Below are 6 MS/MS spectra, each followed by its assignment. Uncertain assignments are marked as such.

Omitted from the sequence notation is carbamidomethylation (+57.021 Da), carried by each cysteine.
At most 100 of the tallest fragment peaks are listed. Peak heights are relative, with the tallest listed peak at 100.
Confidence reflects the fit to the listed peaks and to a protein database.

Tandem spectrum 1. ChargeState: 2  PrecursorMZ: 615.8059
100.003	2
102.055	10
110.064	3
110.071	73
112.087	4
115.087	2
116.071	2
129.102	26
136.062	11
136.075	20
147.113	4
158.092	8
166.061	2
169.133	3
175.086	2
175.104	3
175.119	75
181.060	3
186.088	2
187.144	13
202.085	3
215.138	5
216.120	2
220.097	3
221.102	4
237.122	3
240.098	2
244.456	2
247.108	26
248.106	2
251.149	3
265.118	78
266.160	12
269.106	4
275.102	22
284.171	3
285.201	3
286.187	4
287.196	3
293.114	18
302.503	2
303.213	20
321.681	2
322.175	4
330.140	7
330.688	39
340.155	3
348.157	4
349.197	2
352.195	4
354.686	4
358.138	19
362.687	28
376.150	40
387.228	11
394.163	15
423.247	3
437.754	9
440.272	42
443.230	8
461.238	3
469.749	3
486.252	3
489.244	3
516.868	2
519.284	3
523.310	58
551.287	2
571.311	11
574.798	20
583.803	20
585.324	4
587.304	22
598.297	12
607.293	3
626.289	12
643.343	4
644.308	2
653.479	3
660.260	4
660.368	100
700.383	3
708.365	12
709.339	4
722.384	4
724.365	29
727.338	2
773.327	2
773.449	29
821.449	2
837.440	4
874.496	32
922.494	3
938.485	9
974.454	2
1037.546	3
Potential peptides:
  EYTIHM[+15.9949]HKR - 99%
Marked peaks: a1 = 102.055, imm(H) = 110.071, imm(R-17) = 112.087, imm(Y) = 136.075, y1-17 = 158.092, y1 = 175.119, int(TI-28) = 187.144, int(TI) = 215.138, int(IH) = 251.149, a2 = 265.118, int(HK) = 266.160, b2-18 = 275.102, y2-18 = 285.201, y2-17 = 286.187, b2 = 293.114, y2 = 303.213, y5-64^2+ = 330.688, int(TIH) = 352.195, y5^2+ = 362.687, b3-18 = 376.150, b3 = 394.163, y3-17 = 423.247, y7-64^2+ = 437.754, y3 = 440.272, y7-17^2+ = 461.238, y7^2+ = 469.749, b4-18 = 489.244, y8-64^2+ = 519.284, y4-64 = 523.310, y8^2+ = 551.287, precursor-64^2+ = 583.803, y4 = 587.304, precursor-17^2+ = 607.293, b5-18 = 626.289, b5 = 644.308, y5-64 = 660.368, y5 = 724.365, b6-64 = 727.338, b6-18 = 773.327, y6-64 = 773.449, y6 = 837.440, y7-64 = 874.496, y7 = 938.485

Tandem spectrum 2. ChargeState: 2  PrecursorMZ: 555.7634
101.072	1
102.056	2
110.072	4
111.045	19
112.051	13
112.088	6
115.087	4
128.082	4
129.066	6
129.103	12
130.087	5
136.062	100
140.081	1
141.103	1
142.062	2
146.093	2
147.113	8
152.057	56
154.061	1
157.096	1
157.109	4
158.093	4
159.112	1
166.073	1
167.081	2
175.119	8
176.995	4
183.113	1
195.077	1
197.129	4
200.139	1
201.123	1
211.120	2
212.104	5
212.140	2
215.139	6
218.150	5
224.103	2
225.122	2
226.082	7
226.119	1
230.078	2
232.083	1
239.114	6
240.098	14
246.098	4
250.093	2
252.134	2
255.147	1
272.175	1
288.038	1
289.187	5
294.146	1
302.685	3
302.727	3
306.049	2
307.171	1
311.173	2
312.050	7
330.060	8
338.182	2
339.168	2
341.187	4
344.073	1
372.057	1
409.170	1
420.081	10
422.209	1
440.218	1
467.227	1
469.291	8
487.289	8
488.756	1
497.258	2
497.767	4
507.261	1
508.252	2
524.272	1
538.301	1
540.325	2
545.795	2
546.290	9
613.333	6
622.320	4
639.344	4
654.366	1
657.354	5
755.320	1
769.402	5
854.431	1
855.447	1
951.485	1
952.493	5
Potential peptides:
  QQVTS[+79.9663]PTAAK - 65%
  QQVT[+79.9663]SPTAAK - 20%
Marked peaks (top candidate): a1 = 101.072, y1-18 = 129.103, y1-17 = 130.087, y1 = 147.113, y2-18 = 200.139, y2-17 = 201.123, y2 = 218.150, b2-18 = 239.114, b2-17 = 240.098, y3 = 289.187, b3-18 = 338.182, b3-17 = 339.168, b4-17 = 440.218, y5 = 487.289, y7-98 = 657.354

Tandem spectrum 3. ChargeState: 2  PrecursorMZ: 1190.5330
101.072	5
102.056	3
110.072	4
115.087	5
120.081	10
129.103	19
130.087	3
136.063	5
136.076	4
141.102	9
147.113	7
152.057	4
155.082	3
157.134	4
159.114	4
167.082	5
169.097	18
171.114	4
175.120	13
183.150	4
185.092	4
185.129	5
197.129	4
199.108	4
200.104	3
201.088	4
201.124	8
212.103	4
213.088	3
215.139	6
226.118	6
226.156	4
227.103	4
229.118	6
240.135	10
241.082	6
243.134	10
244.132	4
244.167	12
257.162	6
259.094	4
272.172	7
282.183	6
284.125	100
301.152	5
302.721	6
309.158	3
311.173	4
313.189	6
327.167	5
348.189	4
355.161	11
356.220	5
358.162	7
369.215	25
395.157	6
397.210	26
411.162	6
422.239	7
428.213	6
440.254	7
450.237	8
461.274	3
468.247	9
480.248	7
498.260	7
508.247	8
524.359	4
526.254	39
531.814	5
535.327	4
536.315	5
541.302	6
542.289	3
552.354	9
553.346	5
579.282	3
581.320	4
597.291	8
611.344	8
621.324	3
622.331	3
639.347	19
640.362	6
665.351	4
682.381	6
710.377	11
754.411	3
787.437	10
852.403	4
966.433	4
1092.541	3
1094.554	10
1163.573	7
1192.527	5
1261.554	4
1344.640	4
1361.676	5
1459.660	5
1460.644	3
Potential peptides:
  IAPADIELPTS[+79.9663]PENNVLDS[+79.9663]PK - 80%
  IAPADIELPT[+79.9663]SPENNVLDS[+79.9663]PK - 10%
Marked peaks (top candidate): imm(E) = 102.056, y1-18 = 129.103, y1-17 = 130.087, y1 = 147.113, a2 = 157.134, b2 = 185.129, y2-18 = 226.156, y2 = 244.167, b3 = 282.183, y3-98 = 313.189, y3 = 411.162, y4-98 = 428.213, a5 = 440.254, b5-18 = 450.237, b5 = 468.247, y5-98 = 541.302, y6-98 = 640.362, a7 = 682.381, b7 = 710.377, y7-98 = 754.411, y8 = 966.433, y10-98 = 1094.554, y10 = 1192.527, y11-98 = 1261.554, y13-98 = 1459.660

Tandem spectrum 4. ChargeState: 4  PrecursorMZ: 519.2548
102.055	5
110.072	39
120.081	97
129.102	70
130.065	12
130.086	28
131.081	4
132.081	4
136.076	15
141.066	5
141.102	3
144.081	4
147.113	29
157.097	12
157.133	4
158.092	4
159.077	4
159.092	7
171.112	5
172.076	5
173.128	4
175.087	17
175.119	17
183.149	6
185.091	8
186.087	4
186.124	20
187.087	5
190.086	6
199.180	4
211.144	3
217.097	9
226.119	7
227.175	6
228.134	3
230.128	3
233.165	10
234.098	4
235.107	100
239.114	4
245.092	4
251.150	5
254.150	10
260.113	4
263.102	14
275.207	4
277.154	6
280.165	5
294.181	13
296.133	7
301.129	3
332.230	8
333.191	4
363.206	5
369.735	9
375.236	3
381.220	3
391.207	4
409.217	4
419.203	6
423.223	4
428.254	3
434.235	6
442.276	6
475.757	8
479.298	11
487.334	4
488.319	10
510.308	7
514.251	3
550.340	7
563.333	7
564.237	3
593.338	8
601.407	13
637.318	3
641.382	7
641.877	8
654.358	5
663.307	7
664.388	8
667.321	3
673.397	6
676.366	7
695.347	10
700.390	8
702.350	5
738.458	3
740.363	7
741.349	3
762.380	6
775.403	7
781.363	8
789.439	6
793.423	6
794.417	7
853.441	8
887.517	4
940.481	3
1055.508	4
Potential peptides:
  DFLGTHYGKDFENAFGKK - 99%
Marked peaks: imm(E) = 102.055, imm(H) = 110.072, imm(F) = 120.081, y1-18 = 129.102, y1-17 = 130.086, int(GT-28) = 131.081, imm(Y) = 136.076, int(GT-18) = 141.066, y1 = 147.113, int(NA-28) = 158.092, int(GT) = 159.077, int(LG) = 171.112, int(NA) = 186.087, int(GK) = 186.124, a2 = 235.107, int(TH) = 239.114, b2-18 = 245.092, b2 = 263.102, y2 = 275.207, int(GTH) = 296.133, int(HY) = 301.129, y3 = 332.230, int(FGK) = 333.191, int(LGTH) = 409.217, y4 = 479.298, y13^3+ = 514.251, y5 = 550.340, y6 = 664.388, y12^2+ = 702.350, y13-17^2+ = 762.380, y7-18 = 775.403, y7 = 793.423, y8 = 940.481, y9 = 1055.508

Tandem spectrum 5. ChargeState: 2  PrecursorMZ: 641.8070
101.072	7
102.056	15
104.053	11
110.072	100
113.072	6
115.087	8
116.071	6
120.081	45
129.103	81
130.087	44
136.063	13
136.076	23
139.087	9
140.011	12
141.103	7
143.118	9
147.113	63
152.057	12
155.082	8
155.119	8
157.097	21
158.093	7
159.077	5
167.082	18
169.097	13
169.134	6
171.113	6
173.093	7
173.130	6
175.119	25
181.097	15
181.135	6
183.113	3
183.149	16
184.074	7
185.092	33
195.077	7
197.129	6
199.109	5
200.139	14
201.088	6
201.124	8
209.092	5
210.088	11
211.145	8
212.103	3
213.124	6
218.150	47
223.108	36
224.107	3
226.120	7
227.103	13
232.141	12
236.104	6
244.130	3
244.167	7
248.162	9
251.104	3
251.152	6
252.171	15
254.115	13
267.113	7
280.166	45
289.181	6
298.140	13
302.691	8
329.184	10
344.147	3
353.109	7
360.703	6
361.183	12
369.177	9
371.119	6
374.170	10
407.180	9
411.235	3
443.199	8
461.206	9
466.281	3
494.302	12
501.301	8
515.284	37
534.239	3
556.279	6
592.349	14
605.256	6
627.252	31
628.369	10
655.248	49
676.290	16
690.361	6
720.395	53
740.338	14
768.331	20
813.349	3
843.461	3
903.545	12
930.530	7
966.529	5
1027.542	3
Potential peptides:
  [-17.0265]-QDGSFHIPAEAK - 90%
Marked peaks: imm(Q) = 101.072, imm(E) = 102.056, imm(H) = 110.072, imm(F) = 120.081, y1-18 = 129.103, y1-17 = 130.087, y1 = 147.113, y2-18 = 200.139, y2-17 = 201.124, y2 = 218.150, int(PAE) = 298.140, y3-18 = 329.184, b4-18 = 353.109, int(PAEA) = 369.177, b4 = 371.119, y5 = 515.284, a6 = 627.252, y6 = 628.369, b6 = 655.248, a7 = 740.338, b7 = 768.331

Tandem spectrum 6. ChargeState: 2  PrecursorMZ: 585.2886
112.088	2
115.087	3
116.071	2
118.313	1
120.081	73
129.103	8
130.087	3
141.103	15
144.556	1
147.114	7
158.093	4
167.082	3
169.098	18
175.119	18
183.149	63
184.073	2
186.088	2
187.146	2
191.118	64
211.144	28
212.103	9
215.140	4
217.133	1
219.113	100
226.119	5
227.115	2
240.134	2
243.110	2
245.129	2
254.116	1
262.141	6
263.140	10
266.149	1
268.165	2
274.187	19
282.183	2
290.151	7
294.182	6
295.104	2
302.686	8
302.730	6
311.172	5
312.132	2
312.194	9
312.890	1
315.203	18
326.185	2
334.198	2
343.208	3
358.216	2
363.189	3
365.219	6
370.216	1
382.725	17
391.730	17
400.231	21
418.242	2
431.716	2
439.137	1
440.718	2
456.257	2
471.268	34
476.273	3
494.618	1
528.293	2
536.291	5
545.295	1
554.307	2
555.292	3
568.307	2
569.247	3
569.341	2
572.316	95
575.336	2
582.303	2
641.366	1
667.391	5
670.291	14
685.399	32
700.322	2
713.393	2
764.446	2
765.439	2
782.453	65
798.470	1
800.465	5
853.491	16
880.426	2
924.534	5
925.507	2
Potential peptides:
  FAAPLTAGS[+79.9663]VR - 99%
Marked peaks: imm(R-17) = 112.088, imm(F) = 120.081, int(AP-28) = 141.103, y1-17 = 158.093, int(AP) = 169.098, y1 = 175.119, int(PL-28) = 183.149, int(LT-28) = 187.146, a2 = 191.118, int(PL) = 211.144, int(LT) = 215.140, b2 = 219.113, int(AAP) = 240.134, y2 = 274.187, int(APL) = 282.183, b3 = 290.151, int(PLT-18) = 294.182, int(PLT) = 312.194, y3-98 = 343.208, y8-98^2+ = 391.730, y4-98 = 400.231, y8-18^2+ = 431.716, y8^2+ = 440.718, y5-98 = 471.268, y5 = 569.247, y6-98 = 572.316, y6 = 670.291, y7-98 = 685.399, y8-98 = 782.453, y9-98 = 853.491, y8 = 880.426, y10-98 = 924.534

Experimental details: Source organism: Neurospora crassa. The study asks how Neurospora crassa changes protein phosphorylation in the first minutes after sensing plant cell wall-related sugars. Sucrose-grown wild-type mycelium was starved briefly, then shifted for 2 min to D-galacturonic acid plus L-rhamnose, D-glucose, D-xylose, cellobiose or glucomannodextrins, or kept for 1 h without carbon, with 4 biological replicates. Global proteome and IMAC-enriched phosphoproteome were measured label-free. Protein digestion was performed with trypsin. Instrument = Q Exactive.